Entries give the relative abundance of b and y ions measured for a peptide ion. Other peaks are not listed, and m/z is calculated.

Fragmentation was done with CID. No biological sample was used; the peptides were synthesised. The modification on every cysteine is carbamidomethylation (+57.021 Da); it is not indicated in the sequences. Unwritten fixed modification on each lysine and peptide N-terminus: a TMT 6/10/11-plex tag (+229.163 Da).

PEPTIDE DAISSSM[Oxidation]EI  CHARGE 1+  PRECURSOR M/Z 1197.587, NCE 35
1066.492 100% = b8
529.318 61% = b3
790.414 39% = b6
703.382 35% = b5
616.350 30% = b4
937.450 27% = b7
416.234 20% = b2
853.397 13% = y8
345.197 8% = b1
782.360 6% = y7
669.276 3% = y6
408.180 1% = y3

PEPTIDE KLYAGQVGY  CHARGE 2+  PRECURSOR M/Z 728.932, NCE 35
560.350 100% = b6 2+
609.884 55% = b7 2+
638.395 39% = b8 2+
587.428 9% = b1
1119.693 8% = b6
496.321 6% = b5 2+
863.576 6% = b3
934.613 6% = b4
467.810 5% = b4 2+
991.634 4% = b5
700.512 3% = b2

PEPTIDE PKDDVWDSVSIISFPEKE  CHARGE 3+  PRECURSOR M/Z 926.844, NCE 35
731.414 100% = y4
732.911 63% = y11 2+
965.514 55% = y6
850.967 51% = b11 2+
794.425 49% = b10 2+
878.482 49% = y5
657.858 47% = b7 2+
907.509 40% = b12 2+
951.025 39% = b13 2+
750.909 32% = b9 2+
1078.598 31% = y7
1024.559 11% = b14 2+
1278.714 9% = y9
457.771 8% = b4 2+
701.374 8% = b8 2+
400.258 7% = b3 2+
505.318 7% = y2
1191.682 7% = y8
799.508 5% = b3
1464.815 4% = y11
366.210 3% = y4 2+
507.305 3% = b5 2+
600.345 3% = b6 2+
634.361 3% = y3
1013.603 3% = b5
1314.709 3% = b7
914.535 1% = b4
1377.783 1% = y10

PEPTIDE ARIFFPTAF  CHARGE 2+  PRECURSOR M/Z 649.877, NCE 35
567.337 100% = b8 2+
531.819 85% = b7 2+
864.529 54% = b5
481.295 20% = b6 2+
435.224 19% = y4
432.768 16% = b5 2+
717.461 13% = b4
1062.630 12% = b7
582.292 8% = y5
1133.667 7% = b8
237.123 5% = y2
359.234 5% = b4 2+
457.308 4% = b2
570.393 4% = b3
998.546 3% = y8
301.207 1% = b1

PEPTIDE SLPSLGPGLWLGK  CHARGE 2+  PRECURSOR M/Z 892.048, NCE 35
1353.809 100% = y11
1056.640 80% = y8
999.619 49% = y7
430.286 48% = b2
732.461 39% = y4
727.455 33% = b5
784.477 32% = b6
433.297 31% = y2
546.381 26% = y3
614.371 23% = b4
317.202 21% = b1
1051.635 20% = b9
733.950 15% = y12 2+
1237.714 14% = b10
1350.798 14% = b11
1169.724 13% = y9
376.276 8% = y1
677.408 8% = y11 2+
1256.756 8% = y10
845.545 7% = y5
938.551 7% = b8
1466.893 7% = y12
902.566 6% = y6
1407.820 5% = b12
500.313 2% = y7 2+
527.339 2% = b3
528.824 1% = y8 2+
585.366 1% = y9 2+

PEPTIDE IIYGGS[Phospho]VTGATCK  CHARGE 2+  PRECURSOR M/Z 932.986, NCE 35
900.443 100% = b6
866.460 28% = y6
376.276 23% = y1
536.306 20% = y2
619.402 16% = b3
456.338 14% = b2
765.413 13% = y5
965.529 12% = y7
343.254 9% = b1
637.354 9% = y3
676.423 8% = b4
733.445 8% = b5
1409.633 8% = y11
1228.618 6% = b10
1522.717 6% = y12
708.391 5% = y4
761.862 5% = y12 2+
1189.549 5% = y9
1246.570 5% = y10
1489.696 5% = b12
433.734 3% = y6 2+
705.320 3% = y11 2+
999.511 2% = b7
1132.527 2% = y8
1157.581 2% = b9
1100.559 1% = b8
1329.665 1% = b11

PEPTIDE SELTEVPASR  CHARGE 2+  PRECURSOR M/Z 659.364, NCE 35
789.419 100% = b5
529.309 96% = y5
888.488 70% = b6
446.245 34% = b2
430.241 29% = y4
872.484 28% = y8
559.329 23% = b3
759.400 19% = y7
317.202 9% = b1
1001.526 9% = y9
1143.609 9% = b9
1056.578 5% = b8
262.151 2% = y2
333.188 1% = y3
985.540 1% = b7

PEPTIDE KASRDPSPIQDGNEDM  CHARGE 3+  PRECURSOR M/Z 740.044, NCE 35
827.470 100% = b11 2+
508.816 90% = b5 2+
769.956 60% = b10 2+
705.927 43% = b9 2+
977.523 43% = b14 2+
1035.037 43% = b15 2+
913.002 40% = b13 2+
1202.499 27% = y11
600.859 20% = b7 2+
855.981 17% = b12 2+
508.171 10% = y4
1016.625 10% = b5
1018.415 10% = y9
451.303 7% = b4 2+
565.192 7% = y5
587.428 7% = b1
649.385 7% = b8 2+
658.465 7% = b2
680.219 7% = y6
808.278 7% = y7
921.362 3% = y8

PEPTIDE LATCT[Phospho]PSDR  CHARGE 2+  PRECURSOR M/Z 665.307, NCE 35
474.231 100% = y4
1155.495 10% = b8
414.291 5% = b2
343.254 4% = b1
515.339 4% = b3
856.384 3% = b5
916.323 2% = y7
987.360 2% = y8
290.146 1% = y2
675.370 1% = b4

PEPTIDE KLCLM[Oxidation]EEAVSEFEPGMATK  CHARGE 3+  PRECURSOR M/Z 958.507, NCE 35
1021.023 100% = b13 2+
833.475 67% = y6
774.930 33% = b9 2+
882.967 22% = b11 2+
725.396 20% = b8 2+
1109.586 13% = y8
1325.661 13% = y10
1249.705 10% = b6
818.446 9% = b10 2+
1163.580 7% = b16 2+
548.361 6% = y3
689.877 6% = b7 2+
1007.489 6% = y16 2+
1199.099 6% = b17 2+
376.276 5% = y1
417.241 5% = y6 2+
736.422 5% = y5
1238.629 5% = y9
477.323 4% = y2
1098.060 4% = b15 2+
619.818 3% = y9 2+
679.401 3% = y4
487.317 2% = b4 2+
555.297 2% = y8 2+
560.835 2% = b5 2+
587.428 2% = b1
625.356 2% = b6 2+
860.543 2% = b3
1069.549 2% = b14 2+
1424.729 2% = y11
1449.785 2% = b8
1548.853 2% = b9
481.763 1% = y7 2+
663.334 1% = y10 2+
700.512 1% = b2
877.429 1% = y14 2+
962.518 1% = y7
1120.662 1% = b5
1378.747 1% = b7

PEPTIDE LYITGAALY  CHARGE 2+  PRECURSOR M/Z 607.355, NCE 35
919.545 100% = b7
295.165 19% = y2
619.402 19% = b3
848.508 19% = b6
343.254 10% = b1
494.261 10% = y5
595.309 10% = y6
871.456 10% = y8
1032.629 10% = b8
366.202 5% = y3